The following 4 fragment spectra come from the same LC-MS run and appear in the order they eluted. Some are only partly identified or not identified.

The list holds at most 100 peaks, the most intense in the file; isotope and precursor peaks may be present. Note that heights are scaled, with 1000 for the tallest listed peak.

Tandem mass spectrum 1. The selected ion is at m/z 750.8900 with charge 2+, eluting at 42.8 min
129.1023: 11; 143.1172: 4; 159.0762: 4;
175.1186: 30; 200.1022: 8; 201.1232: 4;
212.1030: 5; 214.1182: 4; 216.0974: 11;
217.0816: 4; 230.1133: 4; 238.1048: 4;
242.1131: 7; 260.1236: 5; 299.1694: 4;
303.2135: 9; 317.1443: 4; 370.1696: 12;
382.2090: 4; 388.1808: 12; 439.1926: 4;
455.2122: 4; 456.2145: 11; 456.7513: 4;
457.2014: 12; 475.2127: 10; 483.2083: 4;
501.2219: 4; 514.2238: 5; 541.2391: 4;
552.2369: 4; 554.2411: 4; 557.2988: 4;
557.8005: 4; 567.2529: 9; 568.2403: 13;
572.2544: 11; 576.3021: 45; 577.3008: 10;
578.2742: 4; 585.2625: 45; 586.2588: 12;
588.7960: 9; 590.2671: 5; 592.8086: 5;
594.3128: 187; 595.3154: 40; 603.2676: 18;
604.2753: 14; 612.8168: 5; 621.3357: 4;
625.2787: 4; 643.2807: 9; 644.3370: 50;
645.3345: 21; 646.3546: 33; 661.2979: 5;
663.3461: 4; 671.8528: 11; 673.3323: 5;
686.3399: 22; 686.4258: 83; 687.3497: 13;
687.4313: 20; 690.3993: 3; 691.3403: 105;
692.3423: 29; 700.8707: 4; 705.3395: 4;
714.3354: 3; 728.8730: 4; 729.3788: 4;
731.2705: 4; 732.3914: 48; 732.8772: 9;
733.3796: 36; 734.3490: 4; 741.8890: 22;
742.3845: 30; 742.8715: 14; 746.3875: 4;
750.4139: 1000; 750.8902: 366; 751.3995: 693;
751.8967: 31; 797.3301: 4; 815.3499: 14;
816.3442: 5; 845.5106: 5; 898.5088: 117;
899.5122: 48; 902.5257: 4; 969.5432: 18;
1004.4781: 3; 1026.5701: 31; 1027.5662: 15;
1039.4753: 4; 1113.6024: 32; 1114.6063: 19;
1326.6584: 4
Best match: TGTQSGAPDPTK(+57.02)KR
Conf.: fair, 70%
Observed mass: 1499.765 Da
Ion assignments:
159.0762: b2
175.1186: y1
216.0974: int(SGA)
242.1131: b3-H2O
260.1236: b3
303.2135: y2
317.1443: int(TQS)
370.1696: b4-H2O
388.1808: b4
457.2014: b5-H2O
475.2127: b5
514.2238: b6-H2O
557.2988: y10 2+
557.8005: y10 2+ isotope
585.2625: b7-H2O
603.2676: b7
604.2753: b7 isotope
612.8168: y11-NH3 2+
621.3357: y11 2+
663.3461: y12-NH3 2+
671.8528: y12 2+
686.4258: y5
687.4313: y5 isotope
741.8890: parent-H2O 2+
742.3845: parent-NH3 2+
750.8902: parent 2+
797.3301: b9-H2O
815.3499: b9
898.5088: y7
899.5122: y7 isotope
969.5432: y8
1026.5701: y9
1027.5662: y9 isotope
1113.6024: y10
1114.6063: y10 isotope
1326.6584: b13

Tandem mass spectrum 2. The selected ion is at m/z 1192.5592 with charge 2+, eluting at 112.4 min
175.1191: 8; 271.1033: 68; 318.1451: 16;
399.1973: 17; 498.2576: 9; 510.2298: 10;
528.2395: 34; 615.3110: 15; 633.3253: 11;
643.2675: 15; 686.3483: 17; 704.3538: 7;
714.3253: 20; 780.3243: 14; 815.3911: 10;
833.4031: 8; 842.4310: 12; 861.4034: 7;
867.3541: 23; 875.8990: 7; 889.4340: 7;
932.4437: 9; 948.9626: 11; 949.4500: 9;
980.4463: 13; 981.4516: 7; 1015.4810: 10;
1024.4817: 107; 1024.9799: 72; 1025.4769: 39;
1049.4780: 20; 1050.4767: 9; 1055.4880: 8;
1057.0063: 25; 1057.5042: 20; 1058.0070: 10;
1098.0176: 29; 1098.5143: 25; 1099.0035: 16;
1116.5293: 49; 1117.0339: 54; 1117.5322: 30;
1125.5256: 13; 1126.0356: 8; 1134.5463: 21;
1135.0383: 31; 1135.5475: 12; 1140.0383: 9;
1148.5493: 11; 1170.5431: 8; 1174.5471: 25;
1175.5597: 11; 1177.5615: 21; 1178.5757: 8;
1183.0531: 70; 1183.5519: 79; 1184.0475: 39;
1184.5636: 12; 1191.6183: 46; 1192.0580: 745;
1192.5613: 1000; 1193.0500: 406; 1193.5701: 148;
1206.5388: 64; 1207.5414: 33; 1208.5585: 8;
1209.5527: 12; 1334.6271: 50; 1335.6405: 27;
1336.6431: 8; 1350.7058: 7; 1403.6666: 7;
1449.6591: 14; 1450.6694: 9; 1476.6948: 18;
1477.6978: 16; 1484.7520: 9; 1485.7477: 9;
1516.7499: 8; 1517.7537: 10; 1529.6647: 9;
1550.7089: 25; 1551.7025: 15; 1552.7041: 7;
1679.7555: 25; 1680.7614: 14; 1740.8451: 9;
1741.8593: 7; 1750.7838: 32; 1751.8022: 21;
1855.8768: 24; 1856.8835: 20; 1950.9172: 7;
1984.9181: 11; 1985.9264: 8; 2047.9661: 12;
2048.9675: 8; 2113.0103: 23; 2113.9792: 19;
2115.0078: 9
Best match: STFPSLAETDKPELSHDEKHD as its M+1 isotope
Conf.: firm, 99%
Molecular formula: C102H155N27O39
Observed mass: 2383.104 Da (M+1 peak)
Residues the ladder does not order: P12-E13
Ion assignments:
271.1033: y2
318.1451: b3-H2O
399.1973: y3
498.2576: int(PSLAE)
510.2298: y4-H2O
528.2395: y4
615.3110: b6-H2O
633.3253: b6
643.2675: y5
686.3483: b7-H2O
704.3538: b7
780.3243: y6
815.3911: b8-H2O
833.4031: b8
867.3541: y7
875.8990: y15 2+
932.4437: y16 2+
980.4463: y8
981.4516: y8 isotope
1015.4810: y18-H2O 2+
1024.4817: y18 2+
1024.9799: y18 2+ isotope
1025.4769: y18 2+ 2nd isotope
1049.4780: b10
1050.4767: b10 isotope
1057.0063: b19 2+
1057.5042: b19 2+ isotope
1058.0070: b19 2+ 2nd isotope
1098.0176: y19 2+
1098.5143: y19 2+ isotope
1116.5293: b20-H2O 2+
1117.0339: b20-H2O 2+ isotope
1117.5322: b20-H2O 2+ 2nd isotope
1125.5256: b20 2+
1126.0356: b20 2+ isotope
1140.0383: y20-NH3 2+
1148.5493: y20 2+
1177.5615: b11
1183.0531: parent-H2O 2+
1183.5519: parent-H2O 2+ isotope
1184.0475: parent-H2O 2+ 2nd isotope
1192.0580: parent 2+
1192.5613: parent 2+ isotope
1206.5388: y10
1207.5414: y10 isotope
1334.6271: y11
1335.6405: y11 isotope
1336.6431: y11 2nd isotope
1403.6666: b13
1449.6591: y12
1450.6694: y12 isotope
1516.7499: b14
1517.7537: b14 isotope
1550.7089: y13
1551.7025: y13 isotope
1552.7041: y13 2nd isotope
1679.7555: y14
1680.7614: y14 isotope
1740.8451: b16
1741.8593: b16 isotope
1750.7838: y15
1855.8768: b17
1856.8835: b17 isotope
1950.9172: y17
1984.9181: b18
1985.9264: b18 isotope
2047.9661: y18
2048.9675: y18 isotope
2113.0103: b19

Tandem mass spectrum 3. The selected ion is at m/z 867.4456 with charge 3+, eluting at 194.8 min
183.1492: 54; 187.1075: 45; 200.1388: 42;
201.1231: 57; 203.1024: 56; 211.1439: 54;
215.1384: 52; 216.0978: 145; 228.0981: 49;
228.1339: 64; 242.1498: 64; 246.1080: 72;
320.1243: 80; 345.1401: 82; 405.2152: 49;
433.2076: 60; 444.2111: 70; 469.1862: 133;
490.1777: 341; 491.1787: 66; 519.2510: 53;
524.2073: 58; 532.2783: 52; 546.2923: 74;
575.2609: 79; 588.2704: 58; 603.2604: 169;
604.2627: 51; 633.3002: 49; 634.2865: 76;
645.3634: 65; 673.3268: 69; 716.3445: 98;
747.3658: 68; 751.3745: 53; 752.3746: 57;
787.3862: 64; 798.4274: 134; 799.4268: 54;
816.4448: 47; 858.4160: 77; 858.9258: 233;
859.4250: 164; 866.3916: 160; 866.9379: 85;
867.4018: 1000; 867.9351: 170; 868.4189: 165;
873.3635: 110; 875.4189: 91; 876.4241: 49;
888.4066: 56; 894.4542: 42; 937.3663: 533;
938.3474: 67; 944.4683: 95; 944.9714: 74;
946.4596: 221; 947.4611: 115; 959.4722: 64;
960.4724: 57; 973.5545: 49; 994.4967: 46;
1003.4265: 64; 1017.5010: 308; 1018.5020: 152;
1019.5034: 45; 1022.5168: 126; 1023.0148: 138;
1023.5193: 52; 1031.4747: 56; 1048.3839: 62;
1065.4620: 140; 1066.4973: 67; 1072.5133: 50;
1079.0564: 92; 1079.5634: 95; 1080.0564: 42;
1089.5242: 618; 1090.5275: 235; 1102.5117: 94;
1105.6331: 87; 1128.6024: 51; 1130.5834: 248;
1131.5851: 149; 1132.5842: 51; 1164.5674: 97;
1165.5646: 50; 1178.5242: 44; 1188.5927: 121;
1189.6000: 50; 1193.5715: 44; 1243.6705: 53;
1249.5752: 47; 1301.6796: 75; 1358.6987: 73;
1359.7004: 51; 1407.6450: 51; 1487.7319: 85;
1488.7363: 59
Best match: NTEVLGVSVDSQFSHLAW(+15.99)IQTPR
Conf.: speculative, 30%
Next best: NTEVLGVSVDSQFSHLAWIQTP(+15.99)R (speculative, 5%)
Too few site-determining ions to place the modification firmly.
Observed mass: 2599.315 Da
Ion assignments under the best match:
216.0978: b2
345.1401: b3
444.2111: b4
798.4274: y6-H2O
799.4268: y6-H2O isotope
816.4448: y6
944.4683: y16 2+
944.9714: y16 2+ isotope
1022.5168: y18 2+
1023.0148: y18 2+ isotope
1023.5193: y18 2+ 2nd isotope
1079.0564: y19 2+
1079.5634: y19 2+ isotope
1080.0564: y19 2+ 2nd isotope
1128.6024: y20 2+

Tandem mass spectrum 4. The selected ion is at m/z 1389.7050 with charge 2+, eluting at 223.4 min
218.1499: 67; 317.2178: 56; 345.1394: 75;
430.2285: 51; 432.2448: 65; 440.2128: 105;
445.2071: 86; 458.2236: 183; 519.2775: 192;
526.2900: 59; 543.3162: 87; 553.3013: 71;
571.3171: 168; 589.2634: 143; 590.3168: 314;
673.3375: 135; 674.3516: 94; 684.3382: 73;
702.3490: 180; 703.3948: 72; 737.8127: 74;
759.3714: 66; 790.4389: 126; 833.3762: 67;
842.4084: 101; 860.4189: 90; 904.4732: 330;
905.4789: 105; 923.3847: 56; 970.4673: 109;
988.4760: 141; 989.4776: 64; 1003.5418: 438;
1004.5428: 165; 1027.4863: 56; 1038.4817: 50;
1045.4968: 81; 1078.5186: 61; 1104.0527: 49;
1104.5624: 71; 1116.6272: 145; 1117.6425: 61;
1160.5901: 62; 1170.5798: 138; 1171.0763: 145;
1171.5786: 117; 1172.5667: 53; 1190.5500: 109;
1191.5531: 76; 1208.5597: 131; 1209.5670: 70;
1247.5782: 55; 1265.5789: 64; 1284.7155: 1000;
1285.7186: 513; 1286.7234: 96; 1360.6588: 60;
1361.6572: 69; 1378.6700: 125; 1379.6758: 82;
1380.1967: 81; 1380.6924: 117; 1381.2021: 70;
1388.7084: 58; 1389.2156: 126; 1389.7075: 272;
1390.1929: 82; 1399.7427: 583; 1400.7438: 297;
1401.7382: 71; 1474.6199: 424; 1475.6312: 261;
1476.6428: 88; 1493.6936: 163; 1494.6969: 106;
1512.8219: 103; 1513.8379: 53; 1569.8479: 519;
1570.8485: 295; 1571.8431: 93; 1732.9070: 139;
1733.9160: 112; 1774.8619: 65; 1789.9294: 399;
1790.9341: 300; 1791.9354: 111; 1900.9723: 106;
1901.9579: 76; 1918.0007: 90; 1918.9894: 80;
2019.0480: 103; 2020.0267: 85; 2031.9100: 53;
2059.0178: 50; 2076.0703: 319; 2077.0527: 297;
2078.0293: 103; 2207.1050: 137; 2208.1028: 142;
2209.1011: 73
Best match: LSGEALMGTQGYGIDPAIVNSIASDVAK as its M+1 isotope
Conf.: firm, 99%
Molecular formula: C120H197N31O42S
Observed mass: 2777.395 Da (M+1 peak)
Residues the ladder does not order: L1-A5, P16-A17, N20-S21, A27-K28
Ion assignments:
218.1499: y2
317.2178: y3
345.1394: int(SGEA)
430.2285: a5
432.2448: y4
440.2128: b5-H2O
458.2236: b5
519.2775: y5
553.3013: b6-H2O
590.3168: y6
674.3516: a7
684.3382: b7-H2O
702.3490: b7
703.3948: y7
759.3714: b8
842.4084: b9-H2O
860.4189: b9
904.4732: y9
905.4789: y9 isotope
970.4673: b10-H2O
988.4760: b10
989.4776: b10 isotope
1003.5418: y10
1004.5428: y10 isotope
1027.4863: b11-H2O
1045.4968: b11
1104.0527: y22 2+
1104.5624: y22 2+ isotope
1116.6272: y11
1160.5901: y23 2+
1190.5500: b12-H2O
1191.5531: b12-H2O isotope
1208.5597: b12
1209.5670: b12 isotope
1247.5782: b13-H2O
1265.5789: b13
1284.7155: y13
1285.7186: y13 isotope
1286.7234: y13 2nd isotope
1360.6588: b14-H2O
1361.6572: b14-H2O isotope
1378.6700: b14
1379.6758: b14 isotope
1380.1967: parent-H2O 2+
1380.6924: parent-H2O 2+ isotope
1381.2021: parent-H2O 2+ 2nd isotope
1399.7427: y14
1400.7438: y14 isotope
1401.7382: y14 2nd isotope
1493.6936: b15
1494.6969: b15 isotope
1512.8219: y15
1513.8379: y15 isotope
1569.8479: y16
1570.8485: y16 isotope
1571.8431: y16 2nd isotope
1732.9070: y17
1733.9160: y17 isotope
1774.8619: b18
1789.9294: y18
1790.9341: y18 isotope
1791.9354: y18 2nd isotope
1900.9723: y19-NH3
1918.0007: y19
1918.9894: y19 isotope
2019.0480: y20
2059.0178: y21-NH3
2076.0703: y21
2207.1050: y22
2208.1028: y22 isotope
2209.1011: y22 2nd isotope

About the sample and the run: Proteins extracted in 2% SDC with sonication, reduced, alkylated and digested twice with trypsin, desalted on C18 tips; label-free reverse-phase nanoLC (180 min gradient) on a Q Exactive Plus, positive mode, top-10 HCD. The sample: organism: Synechococcus; treatment: cyanophage infection. Proteins were digested with trypsin. Precursors were fragmented using HCD.